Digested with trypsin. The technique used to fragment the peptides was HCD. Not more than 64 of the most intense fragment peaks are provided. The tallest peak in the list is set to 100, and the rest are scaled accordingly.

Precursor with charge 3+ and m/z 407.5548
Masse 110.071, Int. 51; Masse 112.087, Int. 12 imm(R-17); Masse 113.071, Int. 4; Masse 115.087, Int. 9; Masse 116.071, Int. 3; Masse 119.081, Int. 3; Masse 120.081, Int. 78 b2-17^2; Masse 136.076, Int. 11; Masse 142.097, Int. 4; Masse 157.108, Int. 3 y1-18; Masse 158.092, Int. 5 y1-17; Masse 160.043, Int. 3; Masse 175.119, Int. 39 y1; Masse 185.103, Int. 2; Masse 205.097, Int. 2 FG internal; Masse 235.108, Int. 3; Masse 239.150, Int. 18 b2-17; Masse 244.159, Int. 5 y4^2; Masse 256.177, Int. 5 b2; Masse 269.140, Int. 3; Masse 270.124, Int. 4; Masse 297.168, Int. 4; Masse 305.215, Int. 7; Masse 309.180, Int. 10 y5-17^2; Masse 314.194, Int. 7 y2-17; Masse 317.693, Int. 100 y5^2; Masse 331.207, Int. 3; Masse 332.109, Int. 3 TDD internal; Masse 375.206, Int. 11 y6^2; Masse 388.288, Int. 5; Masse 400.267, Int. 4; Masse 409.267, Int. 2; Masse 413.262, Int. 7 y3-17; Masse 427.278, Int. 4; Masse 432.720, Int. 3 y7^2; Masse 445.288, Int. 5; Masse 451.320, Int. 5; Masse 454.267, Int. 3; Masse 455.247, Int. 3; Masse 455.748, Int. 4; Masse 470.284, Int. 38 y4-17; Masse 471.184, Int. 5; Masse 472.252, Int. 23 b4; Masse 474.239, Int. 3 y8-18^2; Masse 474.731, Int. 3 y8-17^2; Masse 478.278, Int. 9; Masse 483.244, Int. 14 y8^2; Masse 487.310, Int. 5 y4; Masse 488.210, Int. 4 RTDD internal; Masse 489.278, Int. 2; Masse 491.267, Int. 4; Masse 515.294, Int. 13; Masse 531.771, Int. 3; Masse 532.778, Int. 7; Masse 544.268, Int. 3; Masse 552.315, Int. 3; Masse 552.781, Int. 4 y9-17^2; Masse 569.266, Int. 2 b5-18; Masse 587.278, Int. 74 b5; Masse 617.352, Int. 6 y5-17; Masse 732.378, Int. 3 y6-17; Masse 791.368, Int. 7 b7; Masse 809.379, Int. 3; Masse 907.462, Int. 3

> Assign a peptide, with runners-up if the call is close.
VRTDDFGVRR
Confidence: firm, 99%
Other candidates: nothing close

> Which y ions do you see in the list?
y1, y4, y5, y6, y7 and y8.

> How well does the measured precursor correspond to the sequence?
Against the calculated m/z of 407.5547, the error is +0.3 ppm.

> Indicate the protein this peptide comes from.
Sarcosine dehydrogenase, mitochondrial (Sardh, Q99LB7, Mus musculus), residues 243 to 252.